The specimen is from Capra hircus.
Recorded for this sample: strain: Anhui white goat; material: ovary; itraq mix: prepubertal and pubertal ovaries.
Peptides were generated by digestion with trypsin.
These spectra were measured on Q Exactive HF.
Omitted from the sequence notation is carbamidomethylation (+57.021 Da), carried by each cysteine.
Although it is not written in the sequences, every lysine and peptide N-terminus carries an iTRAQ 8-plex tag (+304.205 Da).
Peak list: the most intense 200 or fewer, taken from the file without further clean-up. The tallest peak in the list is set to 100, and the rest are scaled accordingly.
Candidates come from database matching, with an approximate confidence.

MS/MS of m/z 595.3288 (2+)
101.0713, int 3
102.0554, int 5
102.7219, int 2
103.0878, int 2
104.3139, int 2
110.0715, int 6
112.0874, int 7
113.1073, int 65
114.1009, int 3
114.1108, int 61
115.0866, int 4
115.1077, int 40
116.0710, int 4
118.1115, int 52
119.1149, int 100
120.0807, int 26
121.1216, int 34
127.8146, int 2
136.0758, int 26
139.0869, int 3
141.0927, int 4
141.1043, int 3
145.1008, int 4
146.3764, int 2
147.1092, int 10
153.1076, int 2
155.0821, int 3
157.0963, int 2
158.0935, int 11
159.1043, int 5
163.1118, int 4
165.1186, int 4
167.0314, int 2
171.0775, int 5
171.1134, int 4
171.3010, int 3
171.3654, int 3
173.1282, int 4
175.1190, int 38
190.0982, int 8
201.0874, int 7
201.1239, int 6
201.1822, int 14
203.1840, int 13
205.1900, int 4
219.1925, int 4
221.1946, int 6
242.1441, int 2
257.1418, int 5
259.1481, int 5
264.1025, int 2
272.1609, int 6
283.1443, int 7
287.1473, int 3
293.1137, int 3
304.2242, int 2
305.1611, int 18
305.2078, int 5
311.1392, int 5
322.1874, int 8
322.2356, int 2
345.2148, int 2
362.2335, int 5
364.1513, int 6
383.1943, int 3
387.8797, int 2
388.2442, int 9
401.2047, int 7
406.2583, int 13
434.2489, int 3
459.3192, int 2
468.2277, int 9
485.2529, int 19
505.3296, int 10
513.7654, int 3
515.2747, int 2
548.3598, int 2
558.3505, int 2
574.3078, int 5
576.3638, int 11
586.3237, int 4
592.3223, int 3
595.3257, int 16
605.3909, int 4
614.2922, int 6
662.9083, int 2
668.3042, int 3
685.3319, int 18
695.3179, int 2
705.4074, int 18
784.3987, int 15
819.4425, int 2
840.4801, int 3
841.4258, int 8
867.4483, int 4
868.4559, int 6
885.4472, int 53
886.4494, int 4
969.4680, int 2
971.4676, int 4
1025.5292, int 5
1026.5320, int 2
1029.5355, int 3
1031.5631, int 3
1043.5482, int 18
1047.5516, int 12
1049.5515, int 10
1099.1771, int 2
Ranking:
#1 TVAQ[Deamidated]YFR (confidence 99%)
Modifications: deamidation on Q4; Elemental formula: C48[13C]7H84N13[15N]O15; Mass error: -1.3 ppm; Matched intensity: 59%; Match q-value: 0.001; Observed mass: 1188.643 Da; Order taken from the database: none
Matched peaks: 112.0874 -> imm. R-NH3, 113.1073 -> tag reporter, 114.1108 -> tag reporter, 115.1077 -> tag reporter, 118.1115 -> tag reporter, 119.1149 -> tag reporter, 121.1216 -> tag reporter, 136.0758 -> imm. Y, 158.0935 -> y1-NH3, 175.1190 -> y1, 305.1611 -> y2-NH3, 322.1874 -> y2, 364.1513 -> int. AQ[Deamidated]Y, 406.2583 -> b1, 468.2277 -> y3-NH3, 485.2529 -> y3, 505.3296 -> b2, 558.3505 -> b3-H2O, 576.3638 -> b3, 586.3237 -> prec-H2O^2+, 595.3257 -> prec^2+, 614.2922 -> y4, 668.3042 -> y5-NH3, 685.3319 -> y5, 705.4074 -> b4, 784.3987 -> y6